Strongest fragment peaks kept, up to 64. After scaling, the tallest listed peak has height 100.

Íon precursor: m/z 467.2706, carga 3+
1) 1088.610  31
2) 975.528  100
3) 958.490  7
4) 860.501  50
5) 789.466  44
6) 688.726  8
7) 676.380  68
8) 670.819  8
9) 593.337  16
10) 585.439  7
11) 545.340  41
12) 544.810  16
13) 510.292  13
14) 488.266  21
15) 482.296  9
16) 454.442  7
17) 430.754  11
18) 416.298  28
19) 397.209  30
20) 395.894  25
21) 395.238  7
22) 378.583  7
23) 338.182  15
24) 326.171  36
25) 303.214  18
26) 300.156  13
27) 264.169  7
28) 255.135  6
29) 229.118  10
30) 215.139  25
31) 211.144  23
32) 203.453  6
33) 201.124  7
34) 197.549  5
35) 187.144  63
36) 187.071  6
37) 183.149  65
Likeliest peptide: LTPLDALMELKR [0.99]
Modified residues: none; Chemical formula: C62H110N16O18S; Calculated mass: 1398.7905 Da; Precursor mass error: -0.4 ppm; Backbone bonds with an ion: 9 of 11; Source protein: DNA mismatch repair protein MutS (mutS, Q8KCC0); Protein positions: 857-868; Organism: Chlorobaculum tepidum
Assignments: 303.21 y2 +KR, 416.30 y3 +L, 545.34 y4 +E, 676.38 y5 +M, 789.47 y6 +L, 395.24 y6 2+, 860.50 y7 +A, 430.75 y7 2+, 975.53 y8 +D, 488.27 y8 2+, 1088.61 y9 +L, 544.81 y9 2+, 593.34 y10 2+ +P, 395.89 y10 3+, 215.14 b2 +LT, 264.17 y4-H2O 2+, 187.14 a2, 183.15 PL-CO internal, 187.07 DA internal, 201.12 LD-CO internal, 211.14 PL internal, 229.12 LD internal, 300.16 LDA internal, 326.17 PLD internal, 397.21 PLDA internal, 510.29 PLDAL internal

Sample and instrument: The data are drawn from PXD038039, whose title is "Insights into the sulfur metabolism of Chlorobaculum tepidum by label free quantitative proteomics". Organism: Chlorobaculum tepidum TLS. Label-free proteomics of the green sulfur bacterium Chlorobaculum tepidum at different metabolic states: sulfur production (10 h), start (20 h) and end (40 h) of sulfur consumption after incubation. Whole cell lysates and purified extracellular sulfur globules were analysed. Conditions of this sample: material: whole cell lysate; time: 40 hours post incubation. Cleaved with trypsin. Fragmented using HCD.